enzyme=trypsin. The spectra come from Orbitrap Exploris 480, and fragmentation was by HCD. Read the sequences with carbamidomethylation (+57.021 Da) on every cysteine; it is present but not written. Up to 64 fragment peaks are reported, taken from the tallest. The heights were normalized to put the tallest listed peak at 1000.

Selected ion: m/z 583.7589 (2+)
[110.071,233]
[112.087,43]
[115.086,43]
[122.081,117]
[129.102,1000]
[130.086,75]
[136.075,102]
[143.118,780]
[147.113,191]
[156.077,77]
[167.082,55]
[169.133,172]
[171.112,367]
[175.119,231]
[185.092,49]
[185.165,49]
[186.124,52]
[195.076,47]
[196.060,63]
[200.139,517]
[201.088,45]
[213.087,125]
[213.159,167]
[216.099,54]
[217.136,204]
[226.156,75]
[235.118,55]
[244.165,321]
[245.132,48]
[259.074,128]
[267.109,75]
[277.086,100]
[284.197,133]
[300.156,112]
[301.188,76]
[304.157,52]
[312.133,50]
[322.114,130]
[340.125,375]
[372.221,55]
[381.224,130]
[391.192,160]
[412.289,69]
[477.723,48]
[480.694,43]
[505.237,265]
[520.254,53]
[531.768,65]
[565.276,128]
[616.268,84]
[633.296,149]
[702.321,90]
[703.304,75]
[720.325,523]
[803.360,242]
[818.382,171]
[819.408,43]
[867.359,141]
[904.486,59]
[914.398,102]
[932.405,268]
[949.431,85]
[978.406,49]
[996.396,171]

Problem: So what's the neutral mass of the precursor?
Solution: 1165.503 Da; that is (m/z − 1.00728) times 2.

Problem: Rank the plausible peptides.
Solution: GLEM[Oxidation]SQNSER
How sure: confident

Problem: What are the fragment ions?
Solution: 112.087 = imm. R-NH3 | 143.118 = a2 | 171.112 = b2 | 175.119 = y1 | 300.156 = b3 | 304.157 = y2 | 391.192 = y3 | 505.237 = y4 | 616.268 = y5-NH3 | 633.296 = y5 | 702.321 = y6-H2O | 703.304 = y6-NH3 | 720.325 = y6 | 803.360 = y7-CH4SO | 867.359 = y7 | 932.405 = y8-CH4SO | 978.406 = y8-H2O | 996.396 = y8

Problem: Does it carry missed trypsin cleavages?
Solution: There are none.

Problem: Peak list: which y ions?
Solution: y1, y2, y3, y4, y5, y6, y7 and y8.

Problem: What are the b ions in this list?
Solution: b2 and b3.